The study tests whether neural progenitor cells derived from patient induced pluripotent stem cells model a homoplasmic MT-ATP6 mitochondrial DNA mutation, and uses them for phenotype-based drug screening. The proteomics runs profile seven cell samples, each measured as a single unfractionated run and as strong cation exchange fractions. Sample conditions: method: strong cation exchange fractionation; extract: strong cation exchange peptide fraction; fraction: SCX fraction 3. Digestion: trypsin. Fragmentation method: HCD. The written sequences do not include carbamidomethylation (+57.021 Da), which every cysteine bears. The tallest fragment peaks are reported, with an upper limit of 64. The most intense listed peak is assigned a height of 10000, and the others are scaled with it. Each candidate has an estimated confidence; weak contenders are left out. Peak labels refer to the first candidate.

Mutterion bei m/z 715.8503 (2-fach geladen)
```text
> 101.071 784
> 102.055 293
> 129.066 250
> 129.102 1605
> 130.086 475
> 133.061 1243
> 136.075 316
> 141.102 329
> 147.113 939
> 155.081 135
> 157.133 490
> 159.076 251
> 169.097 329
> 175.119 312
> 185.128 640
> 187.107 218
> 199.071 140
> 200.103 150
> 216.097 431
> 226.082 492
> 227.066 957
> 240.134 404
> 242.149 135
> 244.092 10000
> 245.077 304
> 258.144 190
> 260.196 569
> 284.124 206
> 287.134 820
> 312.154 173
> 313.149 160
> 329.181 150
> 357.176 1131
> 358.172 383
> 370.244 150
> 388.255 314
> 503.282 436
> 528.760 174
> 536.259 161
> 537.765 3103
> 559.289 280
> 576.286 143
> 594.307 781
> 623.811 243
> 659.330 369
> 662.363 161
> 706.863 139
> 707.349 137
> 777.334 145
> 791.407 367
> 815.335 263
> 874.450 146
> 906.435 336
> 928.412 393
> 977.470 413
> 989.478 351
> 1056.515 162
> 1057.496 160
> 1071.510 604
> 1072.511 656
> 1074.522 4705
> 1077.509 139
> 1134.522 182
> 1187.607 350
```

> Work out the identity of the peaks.
m/z 147.113: y1 +K
m/z 260.196: y2 +L
m/z 662.363: y5 +CNK
m/z 791.407: y6 +E
m/z 906.435: y7 +D
m/z 977.470: y8 +A
m/z 1074.522: y9 +P
m/z 537.765: y9++
m/z 1187.607: y10 +L
m/z 594.307: y10++
m/z 244.092: b2 +DQ
m/z 357.176: b3 +L
m/z 129.102: y1-H2O
m/z 130.086: y1-NH3
m/z 1056.515: y9-H2O
m/z 1057.496: y9-NH3
m/z 528.760: y9-H2O++
m/z 226.082: b2-H2O
m/z 227.066: b2-NH3
m/z 216.097: a2
m/z 329.181: a3
m/z 141.102: internal PA-CO
m/z 169.097: internal PA
m/z 242.149: internal QL
m/z 245.077: internal DE
m/z 284.124: internal PAD
m/z 101.071: Imm-Q
m/z 102.055: Imm-E

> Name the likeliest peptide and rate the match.
#1 DQLPADECNKLK (prob. 99%)